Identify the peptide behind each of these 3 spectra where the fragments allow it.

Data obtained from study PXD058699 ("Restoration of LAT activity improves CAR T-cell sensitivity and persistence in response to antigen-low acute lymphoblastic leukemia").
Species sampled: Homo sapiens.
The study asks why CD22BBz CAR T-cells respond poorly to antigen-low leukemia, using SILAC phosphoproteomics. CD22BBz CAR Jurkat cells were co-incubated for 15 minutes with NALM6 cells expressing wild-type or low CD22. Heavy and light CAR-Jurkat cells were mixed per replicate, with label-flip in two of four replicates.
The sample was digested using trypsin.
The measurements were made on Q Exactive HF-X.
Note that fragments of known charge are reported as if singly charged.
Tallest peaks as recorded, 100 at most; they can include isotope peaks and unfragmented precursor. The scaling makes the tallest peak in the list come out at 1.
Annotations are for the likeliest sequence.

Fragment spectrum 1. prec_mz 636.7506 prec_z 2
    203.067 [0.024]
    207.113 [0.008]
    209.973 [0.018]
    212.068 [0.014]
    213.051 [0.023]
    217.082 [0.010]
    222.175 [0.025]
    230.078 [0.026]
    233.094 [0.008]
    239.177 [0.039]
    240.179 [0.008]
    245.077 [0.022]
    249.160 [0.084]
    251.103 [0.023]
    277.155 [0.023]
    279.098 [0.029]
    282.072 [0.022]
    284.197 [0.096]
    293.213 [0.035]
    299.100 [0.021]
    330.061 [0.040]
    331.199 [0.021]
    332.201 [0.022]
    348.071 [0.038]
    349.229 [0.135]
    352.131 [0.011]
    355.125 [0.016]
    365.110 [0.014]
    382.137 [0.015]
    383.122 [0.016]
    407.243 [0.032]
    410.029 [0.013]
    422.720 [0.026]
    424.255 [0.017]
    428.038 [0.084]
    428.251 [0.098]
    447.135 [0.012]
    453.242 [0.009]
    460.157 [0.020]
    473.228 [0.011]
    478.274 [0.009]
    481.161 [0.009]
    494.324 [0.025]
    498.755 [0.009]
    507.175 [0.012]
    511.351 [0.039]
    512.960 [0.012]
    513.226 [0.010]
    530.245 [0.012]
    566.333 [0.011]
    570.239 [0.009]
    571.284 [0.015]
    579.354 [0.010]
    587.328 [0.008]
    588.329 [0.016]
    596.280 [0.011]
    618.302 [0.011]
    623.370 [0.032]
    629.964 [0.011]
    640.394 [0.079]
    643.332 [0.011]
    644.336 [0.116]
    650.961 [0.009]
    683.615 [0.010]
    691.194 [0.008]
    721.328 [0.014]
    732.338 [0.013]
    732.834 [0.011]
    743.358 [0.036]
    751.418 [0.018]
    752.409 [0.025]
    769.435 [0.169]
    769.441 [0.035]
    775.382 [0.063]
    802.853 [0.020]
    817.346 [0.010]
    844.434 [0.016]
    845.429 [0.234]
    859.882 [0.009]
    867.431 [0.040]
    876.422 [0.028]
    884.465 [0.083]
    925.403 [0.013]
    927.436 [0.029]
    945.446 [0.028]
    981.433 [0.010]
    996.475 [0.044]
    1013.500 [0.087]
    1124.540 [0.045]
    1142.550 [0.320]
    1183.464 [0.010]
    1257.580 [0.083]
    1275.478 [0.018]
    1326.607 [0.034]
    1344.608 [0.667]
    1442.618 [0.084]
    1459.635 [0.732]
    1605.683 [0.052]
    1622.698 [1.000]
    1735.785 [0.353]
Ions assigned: 644.336 (y6+), 775.382 (y7+), 293.213 (y3+), 945.446 (y9-H3PO4+), 876.422 (y8+), 230.078 (b2+), 222.175 (y2+), 213.051 (b2-NH3+), 299.100 (b3-H3PO4+), 424.255 (y4+), 212.068 (b2-H2O+), 530.245 (y10-H3PO4++), 473.228 (y9-H3PO4++), 570.239 (y10-H2O++), 587.328 (y5+)
Match: DNS(ph)TMGYMAAK(+4) 80% or DNST(ph)MGYMAAK(+4) 10%
Measured neutral mass: 1271.487 Da

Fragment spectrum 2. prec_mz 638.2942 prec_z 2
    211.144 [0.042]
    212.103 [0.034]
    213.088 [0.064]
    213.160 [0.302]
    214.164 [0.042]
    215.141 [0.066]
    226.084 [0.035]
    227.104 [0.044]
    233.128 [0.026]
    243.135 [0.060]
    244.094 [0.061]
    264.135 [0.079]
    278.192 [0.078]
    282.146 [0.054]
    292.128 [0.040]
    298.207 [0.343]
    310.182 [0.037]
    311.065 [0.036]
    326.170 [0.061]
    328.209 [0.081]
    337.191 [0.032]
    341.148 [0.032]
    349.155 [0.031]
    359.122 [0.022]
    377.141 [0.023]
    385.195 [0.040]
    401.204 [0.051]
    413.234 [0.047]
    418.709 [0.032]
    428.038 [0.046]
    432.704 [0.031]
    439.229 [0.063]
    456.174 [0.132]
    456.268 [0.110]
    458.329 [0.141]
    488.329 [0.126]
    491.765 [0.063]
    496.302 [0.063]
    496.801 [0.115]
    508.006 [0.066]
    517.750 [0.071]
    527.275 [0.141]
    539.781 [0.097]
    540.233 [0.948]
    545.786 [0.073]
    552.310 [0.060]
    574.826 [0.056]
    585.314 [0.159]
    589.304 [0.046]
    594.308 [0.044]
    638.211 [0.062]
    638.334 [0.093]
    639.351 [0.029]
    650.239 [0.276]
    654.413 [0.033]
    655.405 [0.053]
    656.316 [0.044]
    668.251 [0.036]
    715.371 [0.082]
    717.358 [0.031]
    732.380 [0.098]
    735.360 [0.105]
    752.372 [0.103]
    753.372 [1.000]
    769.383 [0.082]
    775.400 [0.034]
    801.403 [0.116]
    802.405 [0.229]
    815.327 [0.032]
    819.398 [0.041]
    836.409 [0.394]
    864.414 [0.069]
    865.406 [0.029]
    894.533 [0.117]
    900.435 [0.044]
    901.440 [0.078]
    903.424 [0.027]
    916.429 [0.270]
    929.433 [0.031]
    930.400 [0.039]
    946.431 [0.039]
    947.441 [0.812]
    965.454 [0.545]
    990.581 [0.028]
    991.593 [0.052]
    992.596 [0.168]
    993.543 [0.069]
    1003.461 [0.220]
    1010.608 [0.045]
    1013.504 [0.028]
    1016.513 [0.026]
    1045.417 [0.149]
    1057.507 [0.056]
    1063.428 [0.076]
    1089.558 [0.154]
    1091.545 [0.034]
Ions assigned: 753.372 (y6+), 965.454 (y8-H3PO4+), 836.409 (y7-H3PO4+), 298.207 (y2+), 213.160 (b2+), 1045.417 (y8-H2O+), 527.275 (y4+), 456.174 (int. PEND), 735.360 (y6-H2O+), 1063.428 (y8+), 413.234 (y3+), 589.304 (precursor-H3PO4++), 656.316 (y5+), 214.164 (b2+ M+1), 341.148 (int. PEN), 418.709 (y7-H3PO4++), 359.122 (int. END)
Match: VIET(ph)PENDFK(+4) 99%
Share of listed intensity explained: 32%; Measured neutral mass: 1274.574 Da

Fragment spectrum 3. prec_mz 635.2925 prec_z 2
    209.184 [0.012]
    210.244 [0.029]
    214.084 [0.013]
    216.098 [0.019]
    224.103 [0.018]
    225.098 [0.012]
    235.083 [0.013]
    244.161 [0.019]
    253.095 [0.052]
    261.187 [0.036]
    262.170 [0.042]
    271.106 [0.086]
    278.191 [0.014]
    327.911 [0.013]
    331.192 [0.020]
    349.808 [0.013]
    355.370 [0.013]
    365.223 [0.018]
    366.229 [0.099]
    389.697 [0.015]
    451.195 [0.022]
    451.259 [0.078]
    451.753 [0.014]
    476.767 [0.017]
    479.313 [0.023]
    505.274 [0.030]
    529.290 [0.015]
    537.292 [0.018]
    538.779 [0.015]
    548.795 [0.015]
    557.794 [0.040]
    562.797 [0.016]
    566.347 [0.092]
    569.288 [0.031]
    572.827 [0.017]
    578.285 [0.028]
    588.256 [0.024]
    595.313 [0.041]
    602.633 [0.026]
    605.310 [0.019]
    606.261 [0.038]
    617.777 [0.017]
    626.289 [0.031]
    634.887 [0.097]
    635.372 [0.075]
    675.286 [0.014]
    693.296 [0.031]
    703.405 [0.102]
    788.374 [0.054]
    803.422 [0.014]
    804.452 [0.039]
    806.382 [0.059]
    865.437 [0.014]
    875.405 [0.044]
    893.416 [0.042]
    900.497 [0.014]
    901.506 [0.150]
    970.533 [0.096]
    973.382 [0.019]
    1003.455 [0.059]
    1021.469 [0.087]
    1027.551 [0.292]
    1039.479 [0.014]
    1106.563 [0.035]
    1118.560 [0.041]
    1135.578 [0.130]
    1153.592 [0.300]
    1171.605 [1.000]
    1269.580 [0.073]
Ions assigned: 1027.551 (y10-H3PO4+), 901.506 (y8+), 703.405 (y6+), 366.229 (y3+), 970.533 (y9-H3PO4+), 566.347 (y5+), 1021.469 (b11-H3PO4+), 271.106 (b4-H3PO4+), 451.259 (y8++), 1269.580 (precursor+), 806.382 (b9-H3PO4+), 893.416 (b10-H3PO4+), 262.170 (y2-NH3+), 557.794 (y11-H3PO4++), 804.452 (y7+), 606.261 (b7-H3PO4+), 261.187 (y2-H2O+), 626.289 (precursor-H2O++), 693.296 (b8-H3PO4+), 479.313 (y4+), 973.382 (b10-H2O+)
Match: GSGS(ph)PTHSLSQK(+4) 95%
Share of listed intensity explained: 38%; Measured neutral mass: 1268.570 Da